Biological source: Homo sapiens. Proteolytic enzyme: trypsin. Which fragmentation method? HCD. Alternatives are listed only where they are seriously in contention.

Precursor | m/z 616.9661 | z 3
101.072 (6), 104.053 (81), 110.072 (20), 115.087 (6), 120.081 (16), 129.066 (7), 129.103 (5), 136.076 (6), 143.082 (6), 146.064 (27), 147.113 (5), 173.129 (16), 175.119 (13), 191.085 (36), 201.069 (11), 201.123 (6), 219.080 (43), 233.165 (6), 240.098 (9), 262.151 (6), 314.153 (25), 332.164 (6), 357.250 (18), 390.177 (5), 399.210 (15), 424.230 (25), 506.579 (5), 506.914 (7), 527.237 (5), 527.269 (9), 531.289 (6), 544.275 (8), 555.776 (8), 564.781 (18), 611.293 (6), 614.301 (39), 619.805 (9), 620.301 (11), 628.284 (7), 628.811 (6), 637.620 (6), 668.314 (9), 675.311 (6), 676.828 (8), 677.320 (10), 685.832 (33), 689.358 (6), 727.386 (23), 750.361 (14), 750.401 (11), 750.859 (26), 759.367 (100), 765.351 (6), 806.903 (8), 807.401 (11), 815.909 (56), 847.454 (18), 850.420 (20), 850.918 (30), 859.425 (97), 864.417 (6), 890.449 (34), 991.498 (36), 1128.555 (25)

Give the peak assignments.
- imm Q, 101.072
- imm M, 104.053
- imm H, 110.072
- imm F, 120.081
- imm Y, 136.076
- internal-SI-CO, 173.129
- y1, 175.119
- a2, 191.085
- b2-H2O, 201.069
- internal-SI, 201.123
- b2, 219.080
- y2, 262.151
- b3-H2O, 314.153
- b3, 332.164
- internal-FNQ, 390.177
- y3, 399.210
- y12^3, 506.579
- y12^3 iso1, 506.914
- internal-FNQH, 527.237
- y4, 527.269
- y13^3, 544.275
- y9-H2O^2, 555.776
- y9^2, 564.781
- prec-NH3^3, 611.293
- y5, 614.301
- y10-H2O^2, 619.805
- y10-NH3^2, 620.301
- y10^2, 628.811
- y11-H2O^2, 676.828
- y11-NH3^2, 677.320
- y11^2, 685.832
- y6, 727.386
- y12-H2O^2, 750.361
- y12-NH3^2, 750.859
- y12^2, 759.367
- y13-H2O^2, 806.903
- y13-NH3^2, 807.401
- y13^2, 815.909
- y14-H2O^2, 850.420
- y14-NH3^2, 850.918
- y14^2, 859.425
- y7, 890.449
- y8, 991.498
- y9, 1128.555

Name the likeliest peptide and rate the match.
1. MSIFNQHTYLSQHSR (firm, 99%)